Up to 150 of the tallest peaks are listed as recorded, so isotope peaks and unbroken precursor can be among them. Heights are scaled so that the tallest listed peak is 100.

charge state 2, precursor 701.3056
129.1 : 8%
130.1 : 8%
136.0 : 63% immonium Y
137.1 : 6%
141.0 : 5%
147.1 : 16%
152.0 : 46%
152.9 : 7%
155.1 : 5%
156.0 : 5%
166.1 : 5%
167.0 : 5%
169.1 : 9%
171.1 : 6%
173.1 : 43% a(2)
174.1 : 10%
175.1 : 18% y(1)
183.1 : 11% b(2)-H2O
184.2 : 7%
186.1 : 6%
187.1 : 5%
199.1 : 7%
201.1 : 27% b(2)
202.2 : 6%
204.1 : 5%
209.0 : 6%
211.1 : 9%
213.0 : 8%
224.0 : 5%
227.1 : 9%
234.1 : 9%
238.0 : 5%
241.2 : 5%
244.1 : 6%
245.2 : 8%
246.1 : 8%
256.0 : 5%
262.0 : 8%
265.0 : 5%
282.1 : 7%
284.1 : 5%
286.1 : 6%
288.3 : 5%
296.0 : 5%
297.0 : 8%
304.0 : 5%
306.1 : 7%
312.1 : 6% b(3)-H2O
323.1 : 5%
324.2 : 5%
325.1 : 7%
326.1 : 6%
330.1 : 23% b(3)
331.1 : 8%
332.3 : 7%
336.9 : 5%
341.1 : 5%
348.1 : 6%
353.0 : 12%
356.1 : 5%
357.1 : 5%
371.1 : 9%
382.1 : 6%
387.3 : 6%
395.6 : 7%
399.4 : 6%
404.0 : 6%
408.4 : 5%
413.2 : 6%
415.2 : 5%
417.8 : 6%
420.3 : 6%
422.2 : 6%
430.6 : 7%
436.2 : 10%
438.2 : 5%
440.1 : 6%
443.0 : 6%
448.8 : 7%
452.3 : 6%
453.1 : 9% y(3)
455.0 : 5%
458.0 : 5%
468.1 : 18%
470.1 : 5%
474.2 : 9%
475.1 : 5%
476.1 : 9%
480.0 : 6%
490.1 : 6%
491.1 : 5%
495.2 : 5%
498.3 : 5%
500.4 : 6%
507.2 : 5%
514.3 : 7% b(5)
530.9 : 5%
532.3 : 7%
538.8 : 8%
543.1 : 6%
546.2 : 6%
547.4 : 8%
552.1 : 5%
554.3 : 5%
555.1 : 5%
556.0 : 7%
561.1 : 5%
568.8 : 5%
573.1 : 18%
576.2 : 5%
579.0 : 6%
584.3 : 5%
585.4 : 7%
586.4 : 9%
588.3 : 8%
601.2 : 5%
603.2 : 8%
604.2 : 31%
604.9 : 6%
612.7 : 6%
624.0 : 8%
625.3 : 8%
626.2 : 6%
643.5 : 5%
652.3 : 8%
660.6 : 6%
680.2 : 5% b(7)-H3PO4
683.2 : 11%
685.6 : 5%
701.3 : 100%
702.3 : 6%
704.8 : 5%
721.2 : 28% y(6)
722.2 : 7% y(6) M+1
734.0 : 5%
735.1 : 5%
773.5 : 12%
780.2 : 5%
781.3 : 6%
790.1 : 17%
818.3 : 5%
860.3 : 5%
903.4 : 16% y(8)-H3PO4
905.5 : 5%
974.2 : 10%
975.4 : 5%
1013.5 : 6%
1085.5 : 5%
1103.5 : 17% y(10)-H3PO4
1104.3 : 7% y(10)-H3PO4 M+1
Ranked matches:
* SLEALS[Phospho]PGNYDR	99%
Mods: phosphorylation on S6
Molecular formula: C56H89N16O24P
Precursor error: -0.5 ppm
Intensity explained: 21%
Protein match: Protein prune homolog 2 (Prune2, Q52KR3)
Order taken from the database: S1-L2, A4-L5, P7-N9, Y10-D11

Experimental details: Sample from Mus musculus. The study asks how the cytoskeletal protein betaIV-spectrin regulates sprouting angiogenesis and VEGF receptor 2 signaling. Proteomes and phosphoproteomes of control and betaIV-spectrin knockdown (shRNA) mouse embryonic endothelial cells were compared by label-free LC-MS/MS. Conditions of this sample: material: endothelial cells; extract: phosphopeptide enrichment, TiO2. Acquisition was done on Orbitrap Fusion Lumos. Low-resolution MS/MS; allow 0.5 m/z on fragment masses.